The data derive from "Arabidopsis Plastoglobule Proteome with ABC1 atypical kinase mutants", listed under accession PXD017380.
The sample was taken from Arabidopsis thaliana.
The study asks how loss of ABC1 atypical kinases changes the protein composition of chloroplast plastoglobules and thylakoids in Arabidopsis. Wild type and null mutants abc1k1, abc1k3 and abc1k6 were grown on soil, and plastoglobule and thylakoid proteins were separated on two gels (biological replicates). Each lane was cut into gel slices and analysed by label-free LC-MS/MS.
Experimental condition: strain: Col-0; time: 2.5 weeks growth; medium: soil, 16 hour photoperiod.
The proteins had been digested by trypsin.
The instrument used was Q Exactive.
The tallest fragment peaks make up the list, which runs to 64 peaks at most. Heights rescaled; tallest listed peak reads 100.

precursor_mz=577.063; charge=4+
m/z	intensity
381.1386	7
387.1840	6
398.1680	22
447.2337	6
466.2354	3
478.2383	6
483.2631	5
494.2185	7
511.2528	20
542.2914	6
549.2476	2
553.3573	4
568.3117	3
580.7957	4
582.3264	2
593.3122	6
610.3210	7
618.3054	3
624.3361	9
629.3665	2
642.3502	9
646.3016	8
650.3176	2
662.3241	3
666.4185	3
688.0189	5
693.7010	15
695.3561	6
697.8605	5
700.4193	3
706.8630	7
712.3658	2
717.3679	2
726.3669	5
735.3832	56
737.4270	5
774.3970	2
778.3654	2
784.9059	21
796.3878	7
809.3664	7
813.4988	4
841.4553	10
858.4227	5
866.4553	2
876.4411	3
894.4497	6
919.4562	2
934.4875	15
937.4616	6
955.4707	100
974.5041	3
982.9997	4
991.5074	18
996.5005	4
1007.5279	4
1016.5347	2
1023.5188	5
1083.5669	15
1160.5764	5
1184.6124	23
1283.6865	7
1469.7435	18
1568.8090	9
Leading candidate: IIPNGEIVGEVTKPYTFHYK
Certainty: leaning, 80%
Competing matches: ILPNGEIVGEVTKPYTFHYK (doubtful, 20%)
These differ only by I and L, which have the same mass.
Observed mass: 2304.223 Da
Fragment annotation (top candidate): y3 = 447.2337, y5 = 695.3561, y6 = 858.4227, y7 = 955.4707, y7(2+) = 478.2383, y8 = 1083.5669, y8(2+) = 542.2914, y9 = 1184.6124, y10 = 1283.6865, y10(2+) = 642.3502, y11(2+) = 706.8630, y12 = 1469.7435, y12(2+) = 735.3832, y13 = 1568.8090, y13(2+) = 784.9059, y14(2+) = 841.4553, y16(2+) = 934.4875, y17(2+) = 991.5074, y18(3+) = 693.7010, b6 = 624.3361, b7 = 737.4270, y7-H2O = 937.4616, y11-H2O(2+) = 697.8605, y12-H2O(2+) = 726.3669, y17-NH3(2+) = 982.9997, int. PNGE = 398.1680, int. PNGEI = 511.2528, int. YTFH = 549.2476, int. PNGEIV = 610.3210, int. PYTFH = 646.3016, int. PYTFHY = 809.3664